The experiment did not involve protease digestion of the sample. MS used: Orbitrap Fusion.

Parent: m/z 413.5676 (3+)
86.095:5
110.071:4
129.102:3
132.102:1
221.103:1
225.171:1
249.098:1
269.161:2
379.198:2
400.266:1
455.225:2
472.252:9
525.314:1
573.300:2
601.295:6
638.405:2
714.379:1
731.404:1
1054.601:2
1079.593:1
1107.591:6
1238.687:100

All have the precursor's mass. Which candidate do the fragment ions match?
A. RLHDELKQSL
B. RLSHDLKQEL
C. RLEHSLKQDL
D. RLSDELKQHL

Which one? D, RLSDELKQHL. Counting the matched b and y ions gives 2 for A, 2 for B, 2 for C and 8 for D.

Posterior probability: 99%
Fragment matches:
1238.69  precursor
472.25  b4
601.30  b5
1107.59  b9
86.10  immonium L/I
110.07  immonium H
638.41  y5
573.30  a5
269.16  y2
455.23  b4-NH3
525.31  y4
1079.59  a9
132.10  y1
714.38  b6